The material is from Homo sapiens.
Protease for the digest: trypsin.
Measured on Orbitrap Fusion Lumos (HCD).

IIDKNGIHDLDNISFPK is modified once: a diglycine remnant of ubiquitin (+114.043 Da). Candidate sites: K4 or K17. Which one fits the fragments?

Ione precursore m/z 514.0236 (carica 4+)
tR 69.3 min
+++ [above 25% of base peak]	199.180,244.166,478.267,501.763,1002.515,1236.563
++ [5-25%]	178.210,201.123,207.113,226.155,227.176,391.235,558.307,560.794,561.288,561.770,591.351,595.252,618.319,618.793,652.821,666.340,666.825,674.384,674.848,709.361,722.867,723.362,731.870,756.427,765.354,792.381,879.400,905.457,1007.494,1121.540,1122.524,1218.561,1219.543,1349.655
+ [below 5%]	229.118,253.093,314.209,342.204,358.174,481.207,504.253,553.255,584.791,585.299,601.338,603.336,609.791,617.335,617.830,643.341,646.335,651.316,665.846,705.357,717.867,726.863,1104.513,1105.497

The residue carrying it is K4: IIDK(gg)NGIHDLDNISFPK. When tested against y2 at 244.166, y4 at 478.267 and b12^2+ at 731.870, the placement at K4 holds and the placement at K17 does not.

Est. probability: 99%
Fragment ions:
244.166,y2
478.267,y4
199.180,a2
731.870,b12^2+
674.848,b11^2+
227.176,b2
391.235,y3
226.155,y2-H2O
201.123,int(IS)
723.362,b12-NH3^2+
722.867,b12-H2O^2+
591.351,y5
905.457,b15^2+
560.794,b9^2+
666.340,b11-NH3^2+
342.204,b3
229.118,int(ID)
481.207,int(HDLD)
358.174,int(DK(gg))
314.209,a3
585.299,int(IDK(gg)N)
617.335,b10^2+
665.846,b11-H2O^2+
726.863,y13-NH3^2+
253.093,int(HD)
584.791,y10-NH3^2+